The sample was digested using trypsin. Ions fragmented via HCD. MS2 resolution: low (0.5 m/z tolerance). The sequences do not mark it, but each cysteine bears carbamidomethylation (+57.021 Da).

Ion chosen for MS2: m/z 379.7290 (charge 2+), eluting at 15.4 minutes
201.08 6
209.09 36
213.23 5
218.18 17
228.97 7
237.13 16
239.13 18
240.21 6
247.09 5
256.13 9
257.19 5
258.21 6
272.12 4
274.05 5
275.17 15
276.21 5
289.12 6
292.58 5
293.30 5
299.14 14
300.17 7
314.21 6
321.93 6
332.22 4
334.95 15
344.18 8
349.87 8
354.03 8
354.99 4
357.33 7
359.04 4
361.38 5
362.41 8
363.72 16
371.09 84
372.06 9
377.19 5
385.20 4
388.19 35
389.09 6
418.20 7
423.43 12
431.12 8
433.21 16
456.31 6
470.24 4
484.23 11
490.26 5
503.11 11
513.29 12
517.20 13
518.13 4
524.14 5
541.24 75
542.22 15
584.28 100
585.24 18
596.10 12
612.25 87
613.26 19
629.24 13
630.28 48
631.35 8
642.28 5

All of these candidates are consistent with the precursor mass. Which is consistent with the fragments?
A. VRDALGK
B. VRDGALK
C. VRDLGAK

Option C: VRDLGAK. b and y ions matched: 5 for A, 5 for B and 9 for C.

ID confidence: 99%
Marked peaks: 612.25 b6; 541.24 b5; 388.19 y4; 613.26 b6 isotope; 239.13 b2-NH3; 218.18 y2; 542.22 b5 isotope; 275.17 y3; 513.29 a5; 503.11 y5; 484.23 b4; 256.13 b2; 354.03 b3-NH3; 201.08 y2-NH3; 389.09 y4 isotope; 642.28 y6-NH3